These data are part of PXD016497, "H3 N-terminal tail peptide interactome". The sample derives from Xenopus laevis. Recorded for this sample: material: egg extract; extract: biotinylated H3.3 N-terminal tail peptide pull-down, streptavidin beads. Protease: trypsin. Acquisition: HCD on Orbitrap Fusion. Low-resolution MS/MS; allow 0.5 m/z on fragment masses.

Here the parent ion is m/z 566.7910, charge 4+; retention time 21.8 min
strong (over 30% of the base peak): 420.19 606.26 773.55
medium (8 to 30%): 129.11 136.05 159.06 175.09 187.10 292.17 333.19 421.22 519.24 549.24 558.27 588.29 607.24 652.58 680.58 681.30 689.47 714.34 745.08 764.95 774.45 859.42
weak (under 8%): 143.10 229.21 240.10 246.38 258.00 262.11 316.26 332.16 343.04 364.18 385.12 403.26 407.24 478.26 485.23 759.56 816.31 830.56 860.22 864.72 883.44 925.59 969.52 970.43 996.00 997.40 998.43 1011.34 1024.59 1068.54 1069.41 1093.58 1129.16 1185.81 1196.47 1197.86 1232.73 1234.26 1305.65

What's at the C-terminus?
Arginine [R].

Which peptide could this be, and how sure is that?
{"VSYKAPSVHGGYGGQGISVSSAR": "99%"}

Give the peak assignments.
imm. Y 136.05, a2+ 159.06, y1+ 175.09, b2+ 187.10, b3-H2O+ 332.16, y3+ 333.19, y4-NH3+ 403.26, y4+ 420.19, y4+ isotope 421.22, b4+ 478.26, b9++ 485.23, y5+ 519.24, b5+ 549.24, y6-H2O+ 588.29, y6+ 606.26, y6+ isotope 607.24, b13++ 652.58, b14++ 681.30, b15++ 745.08, b16++ 773.55, b9+ 969.52, b9+ isotope 970.43